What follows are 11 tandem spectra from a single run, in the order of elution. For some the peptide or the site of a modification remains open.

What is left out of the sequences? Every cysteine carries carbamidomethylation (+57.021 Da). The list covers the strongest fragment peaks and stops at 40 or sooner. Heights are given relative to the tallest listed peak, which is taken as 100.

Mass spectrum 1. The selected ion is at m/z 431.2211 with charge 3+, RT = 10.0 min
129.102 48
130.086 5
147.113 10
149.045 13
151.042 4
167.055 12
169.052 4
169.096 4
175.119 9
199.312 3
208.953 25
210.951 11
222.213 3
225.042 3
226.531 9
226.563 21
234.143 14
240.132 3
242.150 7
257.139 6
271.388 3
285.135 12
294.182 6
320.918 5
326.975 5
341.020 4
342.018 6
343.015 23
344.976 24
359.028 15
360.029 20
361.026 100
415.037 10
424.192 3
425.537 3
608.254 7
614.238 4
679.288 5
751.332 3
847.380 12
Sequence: KSTKPAASGDDSK [0.90]
Elemental formula: C52H90N16O22
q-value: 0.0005
Order not shown by the fragments: K1-K4, P5-A6, S8-D11
Identified fragments: y1 = 147.113, y2 = 234.143, y6 = 608.254, y7 = 679.288, y9 = 847.380, y9++ = 424.192, y1-H2O = 129.102, y1-NH3 = 130.086

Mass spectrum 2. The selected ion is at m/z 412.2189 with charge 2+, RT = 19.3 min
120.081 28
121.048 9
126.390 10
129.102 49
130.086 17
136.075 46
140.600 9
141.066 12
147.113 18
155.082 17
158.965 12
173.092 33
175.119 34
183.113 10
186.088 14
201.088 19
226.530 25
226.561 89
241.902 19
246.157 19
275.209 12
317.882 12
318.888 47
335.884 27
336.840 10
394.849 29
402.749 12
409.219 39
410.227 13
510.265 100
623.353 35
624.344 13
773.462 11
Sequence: EAITYAR [0.98]
Elemental formula: C36H58N10O12
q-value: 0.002
Order not shown by the fragments: E1-A2
Identified fragments: y1 = 175.119, y2 = 246.157, y3 = 409.219, y4 = 510.265, y5 = 623.353, b2 = 201.088, a2 = 173.092, imm Y = 136.075

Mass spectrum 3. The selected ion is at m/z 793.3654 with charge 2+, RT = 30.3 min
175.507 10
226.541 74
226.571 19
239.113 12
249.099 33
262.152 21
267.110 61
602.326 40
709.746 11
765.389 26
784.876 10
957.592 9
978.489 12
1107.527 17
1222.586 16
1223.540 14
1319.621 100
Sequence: [Acetyl]-SHPDENVYPTATGR [0.90]
Elemental formula: C67H100N20O25
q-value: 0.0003
Order not shown by the fragments: S1-H2, N6-V7, P9-R14
Identified fragments: y6 = 602.326, y7 = 765.389, y9 = 978.489, y10 = 1107.527, y11 = 1222.586, y12 = 1319.621, b2 = 267.110, b2-H2O = 249.099, a2 = 239.113

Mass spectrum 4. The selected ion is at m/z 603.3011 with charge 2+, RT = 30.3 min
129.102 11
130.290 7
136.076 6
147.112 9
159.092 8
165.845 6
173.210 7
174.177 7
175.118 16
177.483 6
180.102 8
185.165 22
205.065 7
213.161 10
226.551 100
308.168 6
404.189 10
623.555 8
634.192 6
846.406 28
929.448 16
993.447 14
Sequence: VIM[Oxidation]GSANINDR [0.90]
Elemental formula: C48H84N16O18S
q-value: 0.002
Order not shown by the fragments: V1-I2, G4-I8, N9-D10
Identified fragments: y1 = 175.118, y3 = 404.189, y8 = 846.406, y9 = 993.447, b2 = 213.161, y9-CH4SO = 929.448, a2 = 185.165

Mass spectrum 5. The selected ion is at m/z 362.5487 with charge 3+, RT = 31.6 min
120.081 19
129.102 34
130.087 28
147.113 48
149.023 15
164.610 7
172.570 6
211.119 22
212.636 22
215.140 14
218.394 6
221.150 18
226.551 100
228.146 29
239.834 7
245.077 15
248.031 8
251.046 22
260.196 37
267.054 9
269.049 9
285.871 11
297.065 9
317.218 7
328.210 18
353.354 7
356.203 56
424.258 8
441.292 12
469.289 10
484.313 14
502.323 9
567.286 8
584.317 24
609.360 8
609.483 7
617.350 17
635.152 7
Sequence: ARQLDEILK [0.99]
Elemental formula: C47H84N14O15
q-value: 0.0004
Order not shown by the fragments: A1-R2, E6-I7
Identified fragments: y1 = 147.113, y2 = 260.196, y4 = 502.323, y5 = 617.350, b2 = 228.146, b3 = 356.203, b4 = 469.289, b5 = 584.317, y1-H2O = 129.102, y1-NH3 = 130.087, y4-H2O = 484.313, b2-NH3 = 211.119, b5-NH3 = 567.286, a3 = 328.210, a4 = 441.292, int(DE) = 245.077

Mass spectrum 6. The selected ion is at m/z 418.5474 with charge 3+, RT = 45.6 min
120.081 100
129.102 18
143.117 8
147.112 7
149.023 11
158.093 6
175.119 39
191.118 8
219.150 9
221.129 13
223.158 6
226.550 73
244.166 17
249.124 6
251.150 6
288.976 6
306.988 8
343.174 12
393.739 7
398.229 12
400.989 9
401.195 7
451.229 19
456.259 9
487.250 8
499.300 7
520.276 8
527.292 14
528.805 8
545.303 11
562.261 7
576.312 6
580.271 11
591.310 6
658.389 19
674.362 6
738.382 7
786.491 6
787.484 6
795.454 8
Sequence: ARDLAFEFER [0.99]
Elemental formula: C56H84N16O17
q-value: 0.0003
Order not shown by the fragments: A1-D3, F8-E9
Identified fragments: y1 = 175.119, y3 = 451.229, y4 = 580.271, b3 = 343.174, b4 = 456.259, b5 = 527.292, b6 = 674.362, y1-NH3 = 158.093, y4-H2O = 562.261, a5 = 499.300, imm F = 120.081

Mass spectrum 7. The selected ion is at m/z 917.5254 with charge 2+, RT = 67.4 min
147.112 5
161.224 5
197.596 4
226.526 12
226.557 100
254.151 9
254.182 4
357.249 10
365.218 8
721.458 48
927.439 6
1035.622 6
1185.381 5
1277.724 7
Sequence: GTLVSVGNASGAVPPVAPLK [0.90]
Elemental formula: C82H140N22O25
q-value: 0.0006
Order not shown by the fragments: G1-V6, G7-A9, S10-V13, P14-A17, P18-L19
Identified fragments: y1 = 147.112, y3 = 357.249, y7 = 721.458, y11 = 1035.622, y14 = 1277.724, b3-H2O = 254.151, int(AVPP) = 365.218

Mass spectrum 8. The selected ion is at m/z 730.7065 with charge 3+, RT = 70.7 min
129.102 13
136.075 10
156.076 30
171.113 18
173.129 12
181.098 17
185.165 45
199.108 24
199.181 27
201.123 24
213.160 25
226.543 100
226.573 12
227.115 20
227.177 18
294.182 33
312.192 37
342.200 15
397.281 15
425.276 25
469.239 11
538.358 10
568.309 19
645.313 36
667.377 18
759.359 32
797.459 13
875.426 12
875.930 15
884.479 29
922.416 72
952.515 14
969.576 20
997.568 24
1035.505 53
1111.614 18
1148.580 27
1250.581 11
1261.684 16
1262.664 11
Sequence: IVEVSLADLNNDEEQAFRK [0.60]
Identified fragments: y10 = 1250.581, y15++ = 875.426, b2 = 213.160, b3 = 342.200, y1-H2O = 129.102, a2 = 185.165, y15++ iso1 = 875.930
Likely also present: ILIREGDSINQGDLVVEIAH (3+, m/z 731.06): y1 = 156.076, y2 = 227.115, b2 = 227.177, y4 = 469.239, y5 = 568.309, y6 = 667.377, b8 = 884.479, y9 = 952.515, b9 = 997.568, b10 = 1111.614

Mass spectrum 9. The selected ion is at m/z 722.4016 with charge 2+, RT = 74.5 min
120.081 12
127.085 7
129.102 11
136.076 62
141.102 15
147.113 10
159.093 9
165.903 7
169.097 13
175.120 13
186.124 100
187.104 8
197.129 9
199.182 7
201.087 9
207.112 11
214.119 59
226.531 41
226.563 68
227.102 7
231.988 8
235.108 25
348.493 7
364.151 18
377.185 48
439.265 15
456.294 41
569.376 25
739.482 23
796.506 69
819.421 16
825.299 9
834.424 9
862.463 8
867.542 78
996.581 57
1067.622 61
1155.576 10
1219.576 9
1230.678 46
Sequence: NVYAEAGGILPALR [0.99]
Elemental formula: C65H106N18O19
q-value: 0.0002
Order not shown by the fragments: N1-V2, G8-I9, P11-L13
Identified fragments: y1 = 175.120, y4 = 456.294, y5 = 569.376, y7 = 739.482, y8 = 796.506, y9 = 867.542, y10 = 996.581, y11 = 1067.622, y12 = 1230.678, b2 = 214.119, b3 = 377.185, y4-NH3 = 439.265, a2 = 186.124, int(PA-CO) = 141.102, int(PA) = 169.097, int(AE) = 201.087, int(YA-CO) = 207.112, int(YA) = 235.108, int(YAE) = 364.151, imm Y = 136.076

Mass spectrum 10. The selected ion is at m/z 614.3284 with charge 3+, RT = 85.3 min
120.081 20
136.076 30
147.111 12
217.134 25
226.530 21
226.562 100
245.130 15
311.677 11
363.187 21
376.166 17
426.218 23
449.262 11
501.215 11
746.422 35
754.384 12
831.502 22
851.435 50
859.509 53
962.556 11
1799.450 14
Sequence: ALREIYLMPFMISEK [0.90]
Elemental formula: C85H137N19O22S2
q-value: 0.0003
Order not shown by the fragments: A1-Y6, F10-I12, S13-E14
Identified fragments: y1 = 147.111, y3 = 363.187, y6 = 754.384, y7 = 851.435, y7++ = 426.218, b6 = 746.422, b7 = 859.509, int(PF-CO) = 217.134, int(PF) = 245.130, imm F = 120.081, imm Y = 136.076

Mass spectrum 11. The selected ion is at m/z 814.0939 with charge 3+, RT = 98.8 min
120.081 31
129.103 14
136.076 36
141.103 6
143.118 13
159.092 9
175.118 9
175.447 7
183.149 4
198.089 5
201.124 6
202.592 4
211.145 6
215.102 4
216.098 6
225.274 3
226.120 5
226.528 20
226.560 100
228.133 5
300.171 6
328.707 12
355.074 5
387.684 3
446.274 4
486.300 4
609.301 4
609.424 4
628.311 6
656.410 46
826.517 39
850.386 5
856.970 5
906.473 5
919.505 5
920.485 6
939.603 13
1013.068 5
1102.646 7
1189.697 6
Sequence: LWNDVFNFSQSYIGIPLGTIR [0.90]
Elemental formula: C115H170N28O31
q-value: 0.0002
Order not shown by the fragments: L1-W2, N3-V5, F6-Q10, S11-Y12, G14-I15, P16-L17, G18-I20
Identified fragments: y1 = 175.118, y4 = 446.274, y6 = 656.410, y6++ = 328.707, y8 = 826.517, y9 = 939.603, y11 = 1189.697, b2 = 300.171, b5 = 628.311, int(IP-CO) = 183.149, int(SQ-H2O) = 198.089, int(IP) = 211.145, int(DV) = 215.102, int(SQ) = 216.098, imm F = 120.081, imm Y = 136.076, imm W = 159.092

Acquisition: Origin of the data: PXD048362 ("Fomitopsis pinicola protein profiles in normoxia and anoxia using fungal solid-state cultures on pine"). The material is from Fomitopsis pinicola. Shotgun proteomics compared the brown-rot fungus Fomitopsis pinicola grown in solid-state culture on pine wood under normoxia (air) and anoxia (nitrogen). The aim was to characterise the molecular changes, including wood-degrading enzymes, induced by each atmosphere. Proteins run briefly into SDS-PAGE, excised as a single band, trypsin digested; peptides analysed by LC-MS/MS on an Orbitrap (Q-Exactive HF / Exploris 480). The proteins underwent trypsin digestion. Instrument used: Orbitrap Exploris 480.